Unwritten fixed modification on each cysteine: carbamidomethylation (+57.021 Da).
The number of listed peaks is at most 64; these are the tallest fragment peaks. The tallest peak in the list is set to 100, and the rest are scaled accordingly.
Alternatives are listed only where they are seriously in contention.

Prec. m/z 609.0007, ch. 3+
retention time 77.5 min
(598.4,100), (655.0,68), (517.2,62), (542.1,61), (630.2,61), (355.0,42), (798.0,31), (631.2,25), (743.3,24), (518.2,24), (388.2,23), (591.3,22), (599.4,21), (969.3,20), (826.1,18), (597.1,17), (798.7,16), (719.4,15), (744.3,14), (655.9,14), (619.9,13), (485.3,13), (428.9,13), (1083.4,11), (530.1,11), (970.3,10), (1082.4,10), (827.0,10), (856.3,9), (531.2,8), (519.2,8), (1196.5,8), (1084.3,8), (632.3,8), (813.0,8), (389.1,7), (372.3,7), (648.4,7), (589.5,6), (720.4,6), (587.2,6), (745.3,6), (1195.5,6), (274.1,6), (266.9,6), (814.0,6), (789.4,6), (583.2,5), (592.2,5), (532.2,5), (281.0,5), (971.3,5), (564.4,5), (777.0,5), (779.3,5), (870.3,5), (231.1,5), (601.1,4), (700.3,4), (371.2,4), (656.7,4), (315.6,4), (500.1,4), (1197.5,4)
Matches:
1. MVADLPEGGVLLLENVR 0.99
Intensity explained: 69%; Bond coverage: 9 of 16; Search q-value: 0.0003; Observed mass: 1823.980 Da; Residues whose order the peaks leave open: M1-V2, A3-L5, P6-G9, N15-V16
Assigned peaks:
(598.4,100) b12++, (655.0,68) b13++, (517.2,62) y4, (542.1,61) b11++, (630.2,61) y5, (355.0,42) ?, (798.0,31) y15++, (631.2,25) y5 13C, (743.3,24) y6, (518.2,24) y4 13C, (388.2,23) y3, (591.3,22) y11-NH3++ or y11-H2O++, (599.4,21) ?, (969.3,20) b10, (826.1,18) b16++, (597.1,17) ?, (798.7,16) ?, (719.4,15) b14++, (744.3,14) y6 13C, (655.9,14) ?, (619.9,13) ?, (485.3,13) b10++, (428.9,13) y7++, (1083.4,11) ?, (530.1,11) b5, (970.3,10) b10 13C, (1082.4,10) b11, (827.0,10) ?, (856.3,9) y7, (531.2,8) ?, (519.2,8) ?, (1196.5,8) ?, (1084.3,8) ?, (632.3,8) ?, (813.0,8) ?, (389.1,7) ?, (372.3,7) y6++, (648.4,7) y12++, (589.5,6) ?, (720.4,6) ?, (587.2,6) ?, (745.3,6) ?, (1195.5,6) b12, (274.1,6) ?, (266.9,6) ?, (814.0,6) ?, (789.4,6) ?, (583.2,5) ?, (592.2,5) ?, (532.2,5) ?, (281.0,5) ?, (971.3,5) ?, (564.4,5) ?, (777.0,5) ?, (779.3,5) ?, (870.3,5) b9, (231.1,5) b2, (601.1,4) ?, (700.3,4) ?, (371.2,4) y3-NH3, (656.7,4) ?, (315.6,4) y5++, (500.1,4) y4-NH3, (1197.5,4) ?

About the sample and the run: Proteins were proteolysed with trypsin. Fragmentation = CID. MS2 resolution: low (0.5 m/z tolerance).